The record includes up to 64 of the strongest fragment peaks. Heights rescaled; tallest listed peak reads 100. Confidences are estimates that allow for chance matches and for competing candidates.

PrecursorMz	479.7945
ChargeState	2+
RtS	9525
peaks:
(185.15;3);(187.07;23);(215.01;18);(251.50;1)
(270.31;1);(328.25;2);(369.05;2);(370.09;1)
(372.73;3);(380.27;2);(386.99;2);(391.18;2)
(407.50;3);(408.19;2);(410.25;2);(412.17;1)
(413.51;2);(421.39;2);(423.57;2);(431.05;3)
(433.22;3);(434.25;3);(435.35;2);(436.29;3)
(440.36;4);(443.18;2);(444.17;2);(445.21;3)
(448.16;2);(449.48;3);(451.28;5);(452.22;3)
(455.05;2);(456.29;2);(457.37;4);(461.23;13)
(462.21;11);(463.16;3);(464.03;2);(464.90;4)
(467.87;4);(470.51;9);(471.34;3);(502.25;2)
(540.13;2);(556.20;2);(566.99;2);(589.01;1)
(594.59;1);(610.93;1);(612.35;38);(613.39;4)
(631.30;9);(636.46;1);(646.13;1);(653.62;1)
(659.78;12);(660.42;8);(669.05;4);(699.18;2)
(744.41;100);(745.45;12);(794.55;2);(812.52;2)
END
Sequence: TILEELLK
Confidence in the match: 95%
Modifications: none | Elemental formula: C44H79N9O14 | Cleavages seen: 3 of 7 | Residues the ladder does not order: T1-I2, E5-K8
Assignments:
- 187.07: a2
- 215.01: b2
- 372.73: y6++
- 457.37: b4
- 470.51: prec-H2O++
- 631.30: y5
- 744.41: y6
- 745.45: y6 iso1

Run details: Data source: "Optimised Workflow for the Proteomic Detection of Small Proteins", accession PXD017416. The sample: organism: Bacillus subtilis; strain: 168 trp+; material: cells; extract: Arg-C digest; method: LTQ Orbitrap Elite, CID. Fragmentation used: CID. Low-resolution MS/MS; allow 0.5 m/z on fragment masses.